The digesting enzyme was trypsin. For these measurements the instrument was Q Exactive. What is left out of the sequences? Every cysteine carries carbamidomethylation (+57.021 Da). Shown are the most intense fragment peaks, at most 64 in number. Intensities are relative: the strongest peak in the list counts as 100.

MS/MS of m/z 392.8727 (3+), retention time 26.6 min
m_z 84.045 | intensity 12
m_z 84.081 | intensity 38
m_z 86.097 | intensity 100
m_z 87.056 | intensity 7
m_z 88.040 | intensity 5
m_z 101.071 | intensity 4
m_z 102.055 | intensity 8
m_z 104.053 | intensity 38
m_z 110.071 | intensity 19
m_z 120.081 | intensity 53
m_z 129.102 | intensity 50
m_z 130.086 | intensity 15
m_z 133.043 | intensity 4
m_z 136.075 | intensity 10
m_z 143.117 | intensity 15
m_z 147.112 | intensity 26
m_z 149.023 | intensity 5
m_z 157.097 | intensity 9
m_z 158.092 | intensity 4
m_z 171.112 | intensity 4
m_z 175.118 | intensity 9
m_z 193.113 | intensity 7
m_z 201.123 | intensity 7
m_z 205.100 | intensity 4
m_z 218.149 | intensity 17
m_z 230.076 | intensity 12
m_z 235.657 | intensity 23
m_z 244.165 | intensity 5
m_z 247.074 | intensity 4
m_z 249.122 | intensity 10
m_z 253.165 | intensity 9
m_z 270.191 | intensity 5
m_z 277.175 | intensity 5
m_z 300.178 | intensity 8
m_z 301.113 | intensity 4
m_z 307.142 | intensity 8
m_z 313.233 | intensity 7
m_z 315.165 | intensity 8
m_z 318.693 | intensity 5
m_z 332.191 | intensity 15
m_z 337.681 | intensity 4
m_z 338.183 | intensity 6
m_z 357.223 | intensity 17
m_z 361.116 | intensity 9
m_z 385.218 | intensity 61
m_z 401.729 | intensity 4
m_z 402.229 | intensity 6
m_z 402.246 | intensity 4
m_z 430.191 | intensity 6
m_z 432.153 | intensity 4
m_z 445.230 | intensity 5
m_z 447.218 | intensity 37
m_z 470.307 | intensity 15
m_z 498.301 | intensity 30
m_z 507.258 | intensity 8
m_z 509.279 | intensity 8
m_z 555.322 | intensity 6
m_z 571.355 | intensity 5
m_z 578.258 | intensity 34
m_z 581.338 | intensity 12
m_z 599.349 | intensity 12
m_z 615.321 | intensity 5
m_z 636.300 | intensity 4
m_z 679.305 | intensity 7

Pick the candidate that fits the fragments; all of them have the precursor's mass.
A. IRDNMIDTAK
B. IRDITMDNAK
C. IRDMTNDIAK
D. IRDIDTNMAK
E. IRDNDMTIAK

Answer: B
The b and y ions that match come to 5 for A, 12 for B, 5 for C, 7 for D and 5 for E.

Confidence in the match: secure
Peak assignments: Imm-L/I 86.097; b3 385.218; y1-H2O 129.102; Imm-M 104.053; Imm-K-NH3 84.081; y4 447.218; y5 578.258; b4 498.301; y1 147.112; y2 218.149; a3 357.223; y1-NH3 130.086; y3 332.191; a4 470.307; b5 599.349; b5-H2O 581.338; int. DN 230.076; int. MDN 361.116; b2-NH3 253.165; y3-NH3 315.165; b5 2+ 300.178; y6 679.305; b3 2+ 193.113; y2-NH3 201.123; Imm-N 87.056; y4-NH3 430.191; b2 270.191; Imm-D 88.040; a5 571.355; int. MDNA 432.153; int. MD 247.074; int. DNA 301.113